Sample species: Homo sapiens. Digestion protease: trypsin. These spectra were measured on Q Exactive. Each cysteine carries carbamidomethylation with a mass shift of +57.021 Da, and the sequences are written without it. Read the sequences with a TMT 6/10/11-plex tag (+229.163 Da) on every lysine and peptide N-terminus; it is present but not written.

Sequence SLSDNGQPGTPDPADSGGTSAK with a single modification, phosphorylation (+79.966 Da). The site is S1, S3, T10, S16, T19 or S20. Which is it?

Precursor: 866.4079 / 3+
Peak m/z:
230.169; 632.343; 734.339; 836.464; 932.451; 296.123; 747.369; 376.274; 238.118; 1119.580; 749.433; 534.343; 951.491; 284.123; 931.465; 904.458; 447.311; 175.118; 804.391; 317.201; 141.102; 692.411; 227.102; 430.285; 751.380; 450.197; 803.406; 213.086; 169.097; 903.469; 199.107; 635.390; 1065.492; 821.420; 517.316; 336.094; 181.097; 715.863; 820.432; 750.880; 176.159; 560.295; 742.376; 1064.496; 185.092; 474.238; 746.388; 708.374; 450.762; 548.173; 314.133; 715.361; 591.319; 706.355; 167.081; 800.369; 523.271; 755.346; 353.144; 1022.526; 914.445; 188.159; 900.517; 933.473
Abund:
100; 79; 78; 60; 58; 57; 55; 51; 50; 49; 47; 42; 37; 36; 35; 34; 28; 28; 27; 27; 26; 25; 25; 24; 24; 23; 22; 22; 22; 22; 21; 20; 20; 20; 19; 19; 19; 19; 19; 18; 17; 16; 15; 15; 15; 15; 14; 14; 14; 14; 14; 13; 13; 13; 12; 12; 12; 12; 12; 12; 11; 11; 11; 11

Position of the modification: T10. Written out: SLSDNGQPGT(ph)PDPADSGGTSAK. The assignment to T10 agrees with y(7) at 836.464, y(8) at 951.491 and y(10) at 1119.580, while the assignment to S16 does not. What is seen for b(4) at 632.343, b(6) at 803.406 and b(7) at 931.465 fits T10 and does not fit S3. T10, not S1, is consistent with b(1) at 317.201, b(4) at 632.343 and b(7) at 931.465.

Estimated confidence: 0.99
Peak identities:
ion	m/z
tag ion	230.169
b(4)	632.343
y(7)	836.464
y(1)	376.274
y(10)	1119.580
y(6)	749.433
y(3)	534.343
y(8)	951.491
DPA internal	284.123
b(7)	931.465
y(2)	447.311
b(1)	317.201
y(5)	692.411
b(2)	430.285
b(6)	803.406
a(7)	903.469
y(4)	635.390
b(3)	517.316
PGT(ph) internal	336.094
y(10)²⁺	560.295
b(5)	746.388
PGT(ph)PD internal	548.173
y(9)	1022.526
b(7)-NH3	914.445
y(8)-H2O	933.473